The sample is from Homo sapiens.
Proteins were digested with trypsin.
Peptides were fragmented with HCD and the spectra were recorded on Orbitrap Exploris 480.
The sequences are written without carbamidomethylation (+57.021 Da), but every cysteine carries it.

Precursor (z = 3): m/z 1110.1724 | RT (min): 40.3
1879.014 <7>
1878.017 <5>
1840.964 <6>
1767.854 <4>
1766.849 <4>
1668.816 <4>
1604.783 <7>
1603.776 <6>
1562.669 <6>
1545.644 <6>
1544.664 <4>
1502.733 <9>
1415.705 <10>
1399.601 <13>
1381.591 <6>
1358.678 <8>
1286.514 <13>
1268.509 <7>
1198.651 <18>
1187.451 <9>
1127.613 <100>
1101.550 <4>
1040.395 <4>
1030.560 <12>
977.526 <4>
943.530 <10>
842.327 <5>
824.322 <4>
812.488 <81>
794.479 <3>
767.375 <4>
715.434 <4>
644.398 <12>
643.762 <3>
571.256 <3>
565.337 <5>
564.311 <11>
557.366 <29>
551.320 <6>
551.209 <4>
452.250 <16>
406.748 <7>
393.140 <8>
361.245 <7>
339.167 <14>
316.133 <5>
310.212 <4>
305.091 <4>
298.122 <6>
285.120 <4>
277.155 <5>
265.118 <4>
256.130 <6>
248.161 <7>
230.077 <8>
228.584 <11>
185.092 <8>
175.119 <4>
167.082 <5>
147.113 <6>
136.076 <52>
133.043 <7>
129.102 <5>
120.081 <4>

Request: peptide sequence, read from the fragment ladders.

Converting the precursor at m/z 1110.1724 (3+) to neutral mass gives 3327.495 Da.

For the y series, read from the C-terminus and start from water plus a proton (19.018):
y1 147.113: +128.095 = K
y2 248.161: +101.048 = T
y3 361.245: +113.084 = L/I
y5 557.366: +196.121 = maybe P + V; order not shown
y6 644.398: +87.032 = S
y7 715.434: +71.036 = A
y8 812.488: +97.054 = P
y9 943.530: +131.042 = M
y10 1030.560: +87.030 = S
y11 1127.613: +97.053 = P
y12 1198.651: +71.038 = A
y13 1358.678: +160.027 = C(+57.02)
y14 1415.705: +57.027 = G
y15 1502.733: +87.028 = S
y16 1603.776: +101.043 = T
y17 1766.849: +163.073 = Y
Going from the last y ion to the whole peptide (MH+): 1561.65 = a gap of unknown composition

b ions read from the N-terminal end; the starting point is a proton (1.007):
b2 230.077: +229.070 = maybe D + N; order not shown
b3 393.140: +163.063 = Y
b5 551.209: +158.069 = maybe A + S, or G + T; order not shown
b ion 842.327: +291.118 = maybe Q + Y; order not shown
b ion 1187.451: +345.124 = a gap of unknown composition
b ion 1286.514: +99.063 = V
b ion 1399.601: +113.087 = L/I
b ion 1562.669: +163.068 = Y

Putting the steps together: {229.070}Y{158.069}{291.118}{345.124}VLYYTSGCAPSMPAS{196.121}LTK. This is not a full sequence. L stands for leucine or isoleucine, which have the same mass.

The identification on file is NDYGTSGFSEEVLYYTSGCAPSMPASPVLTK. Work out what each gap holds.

The gap of 229.070 is ND, calculated 229.070.
The gap of 158.069 is GT, calculated 158.069.
The gap of 291.118 is SGF, calculated 291.122.
The gap of 345.124 is SEE, calculated 345.117.
The gap of 196.121 is PV, calculated 196.121.
Whole peptide: calculated 3327.495 Da, measured 3327.495.

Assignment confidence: confident, 99%
Fragment annotation:
- y1, 147.113
- y2, 248.161
- y3, 361.245
- y5, 557.366
- y6, 644.398
- y7, 715.434
- y8, 812.488
- y8++, 406.748
- y9, 943.530
- y10, 1030.560
- y11, 1127.613
- y11++, 564.311
- y12, 1198.651
- y13, 1358.678
- y14, 1415.705
- y15, 1502.733
- y16, 1603.776
- y17, 1766.849
- b2, 230.077
- b3, 393.140
- b5, 551.209
- b8, 842.327
- b11, 1187.451
- b12, 1286.514
- b13, 1399.601
- b14, 1562.669
- y1-H2O, 129.102
- y8-H2O, 794.479
- b8-H2O, 824.322
- b10-H2O, 1040.395
- b12-H2O, 1268.509
- b13-H2O, 1381.591
- b14-H2O, 1544.664
- b14-NH3, 1545.644
- PS-H2O internal, 167.082
- PS internal, 185.092
- APS internal, 256.130
- YT internal, 265.118
- LY internal, 277.155
- PSM-H2O internal, 298.122
- SGC internal, 305.091
- PVL internal, 310.212
- PSM internal, 316.133
- PASPV internal, 452.250
- PASPVL internal, 565.337
- PSMPAS internal, 571.256
- immonium F, 120.081
- immonium C(cam), 133.043
- immonium Y, 136.076
- y16 13C, 1604.783
- y17 13C, 1767.854